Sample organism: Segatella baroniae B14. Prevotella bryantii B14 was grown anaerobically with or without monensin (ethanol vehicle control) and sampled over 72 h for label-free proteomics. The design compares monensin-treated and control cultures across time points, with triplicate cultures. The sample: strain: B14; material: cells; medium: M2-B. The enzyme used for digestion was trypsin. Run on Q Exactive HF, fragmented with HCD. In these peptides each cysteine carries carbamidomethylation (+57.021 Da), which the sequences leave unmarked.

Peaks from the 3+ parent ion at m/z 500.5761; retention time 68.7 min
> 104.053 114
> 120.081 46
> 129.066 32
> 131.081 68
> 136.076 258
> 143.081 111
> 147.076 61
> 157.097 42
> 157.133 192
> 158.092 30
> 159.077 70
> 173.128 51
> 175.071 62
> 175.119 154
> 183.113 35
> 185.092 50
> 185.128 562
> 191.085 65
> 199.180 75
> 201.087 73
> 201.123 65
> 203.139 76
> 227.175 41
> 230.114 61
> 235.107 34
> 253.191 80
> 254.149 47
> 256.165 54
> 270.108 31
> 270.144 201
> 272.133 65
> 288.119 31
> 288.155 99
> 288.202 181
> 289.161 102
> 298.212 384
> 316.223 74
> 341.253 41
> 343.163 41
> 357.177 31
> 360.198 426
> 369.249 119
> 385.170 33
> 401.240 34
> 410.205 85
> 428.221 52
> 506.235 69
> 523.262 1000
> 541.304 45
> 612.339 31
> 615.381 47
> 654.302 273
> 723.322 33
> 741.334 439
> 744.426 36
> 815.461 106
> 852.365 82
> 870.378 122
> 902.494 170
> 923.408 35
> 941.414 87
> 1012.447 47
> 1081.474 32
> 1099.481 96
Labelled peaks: 104.053 = imm(M), 131.081 = int. SA-CO, 136.076 = imm(Y), 143.081 = int. AA, 147.076 = a2, 158.092 = y1-NH3, 159.077 = int. SA, 173.128 = int. SI-CO, 175.071 = b2, 175.119 = y1, 183.113 = int. SI-H2O, 199.180 = int. II-CO, 201.087 = int. AE, 201.123 = int. SI, 227.175 = int. II, 230.114 = int. SAA, 235.107 = int. YA, 270.108 = int. AES-H2O, 270.144 = b3-H2O, 272.133 = y2-NH3, 288.119 = int. AES, 288.155 = b3, 289.161 = y2, 360.198 = y3, 401.240 = b4, 506.235 = y4-NH3, 523.262 = y4, 612.339 = b7-H2O, 654.302 = y5, 723.322 = y6-H2O, 741.334 = y6, 852.365 = y7-H2O, 870.378 = y7, 923.408 = y8-H2O, 941.414 = y8, 1012.447 = y9, 1081.474 = y10-H2O, 1099.481 = y10
Interpretation: SSIISAAESMYANR, 99%
Chemical formula: C62H102N18O23S | Calculated monoisotopic mass: 1498.7086 Da | Precursor error: -1.4 ppm | Cleavages seen: 12 of 13 | Protein: Peptidase, M16 family (PBR_1208, D8DZ96) | Species: Segatella baroniae | Precursor neutral mass: 1498.706 Da | Residues whose order the peaks leave open: none